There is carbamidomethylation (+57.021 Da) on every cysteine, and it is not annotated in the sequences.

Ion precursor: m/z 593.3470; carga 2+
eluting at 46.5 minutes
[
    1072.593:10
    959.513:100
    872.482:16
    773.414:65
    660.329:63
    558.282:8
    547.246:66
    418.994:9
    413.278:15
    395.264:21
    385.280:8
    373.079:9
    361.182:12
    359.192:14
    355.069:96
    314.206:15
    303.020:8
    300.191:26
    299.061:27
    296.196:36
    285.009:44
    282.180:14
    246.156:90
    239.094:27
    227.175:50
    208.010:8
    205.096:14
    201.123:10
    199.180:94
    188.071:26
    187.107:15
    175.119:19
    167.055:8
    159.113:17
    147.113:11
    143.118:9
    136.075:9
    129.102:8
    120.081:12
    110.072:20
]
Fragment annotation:
y1+ +R: 175.119
y2+ +A: 246.156
y3+ +D: 361.182
y5+ +GE: 547.246
y6+ +L: 660.329
y7+ +L: 773.414
y8+ +V: 872.482
y9+ +S: 959.513
y10+ +L: 1072.593
b2+ +IL: 227.175
b3+ +S: 314.206
b4+ +V: 413.278
b3-H2O+: 296.196
b4-H2O+: 395.264
a2+: 199.180
a4+: 385.280
int. SV-CO: 159.113
int. SV: 187.107
int. LS: 201.123
int. LSV-H2O: 282.180
int. LSV: 300.191
Candidate: ILSVLLGEDAR, probability 0.99
Chemical formula: C52H92N14O17
Mass error: +2.5 ppm
Matched intensity: 68%
Neutral mass: 1184.679 Da

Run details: The protease here was trypsin. Data were collected with HCD fragmentation on Q Exactive.